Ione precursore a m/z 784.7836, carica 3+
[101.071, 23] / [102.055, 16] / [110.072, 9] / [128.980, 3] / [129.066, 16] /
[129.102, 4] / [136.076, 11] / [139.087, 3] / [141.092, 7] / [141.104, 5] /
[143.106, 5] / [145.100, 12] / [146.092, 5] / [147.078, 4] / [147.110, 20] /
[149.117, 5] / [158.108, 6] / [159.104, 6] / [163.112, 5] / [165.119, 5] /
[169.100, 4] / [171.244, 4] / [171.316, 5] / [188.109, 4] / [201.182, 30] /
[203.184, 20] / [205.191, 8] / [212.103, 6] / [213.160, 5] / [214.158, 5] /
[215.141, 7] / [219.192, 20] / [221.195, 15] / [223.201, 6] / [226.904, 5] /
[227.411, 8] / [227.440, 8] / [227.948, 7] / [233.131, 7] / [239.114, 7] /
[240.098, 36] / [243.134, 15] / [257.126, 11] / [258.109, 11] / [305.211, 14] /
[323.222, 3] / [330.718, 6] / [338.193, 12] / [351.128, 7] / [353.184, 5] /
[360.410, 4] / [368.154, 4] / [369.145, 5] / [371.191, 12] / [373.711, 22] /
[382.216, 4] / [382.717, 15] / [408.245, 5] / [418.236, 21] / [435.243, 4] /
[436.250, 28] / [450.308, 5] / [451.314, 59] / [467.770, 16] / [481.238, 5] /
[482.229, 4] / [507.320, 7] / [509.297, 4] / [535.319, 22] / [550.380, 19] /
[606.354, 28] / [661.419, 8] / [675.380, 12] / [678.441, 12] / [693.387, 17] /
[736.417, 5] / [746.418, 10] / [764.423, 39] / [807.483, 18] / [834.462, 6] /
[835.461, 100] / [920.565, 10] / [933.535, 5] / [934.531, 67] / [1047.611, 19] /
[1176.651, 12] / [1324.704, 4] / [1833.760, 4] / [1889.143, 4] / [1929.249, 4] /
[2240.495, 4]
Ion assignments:
- y1+, 451.314
- y2+, 550.380
- y3+, 678.441
- y4+, 807.483
- y5+, 920.565
- b1+, 436.250
- b2+, 535.319
- b3+, 606.354
- b4+, 693.387
- b5+, 764.423
- b6+, 835.461
- b7+, 934.531
- b8+, 1047.611
- b9+, 1176.651
- y3-NH3+, 661.419
- b4-H2O+, 675.380
- b5-H2O+, 746.418
- a2+, 507.320
- internal-VL, 213.160
- internal-EQ-H2O, 240.098
- internal-LE, 243.134
- internal-EQ, 258.109
- internal-LEQ, 371.191
- imm(Q), 101.071
- imm(E), 102.055
- cleaved tag, 305.211
Proposed peptides: {"[iTRAQ8plex]-MVASAAVLEQQLEQVK[iTRAQ8plex]": 0.99}
Modified residues: an iTRAQ 8-plex tag on the N-terminus and an iTRAQ 8-plex tag on K16; Molecular formula: C89[13C]14H178N26[15N]2O31S; Mass error: -2.3 ppm; Intensity explained: 55%; Observed mass: 2351.329 Da

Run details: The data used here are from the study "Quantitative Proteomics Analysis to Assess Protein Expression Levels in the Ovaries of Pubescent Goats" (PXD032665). The sample analysed here came from Capra hircus. Proteins were digested with trypsin. MS/MS acquired on Q Exactive HF.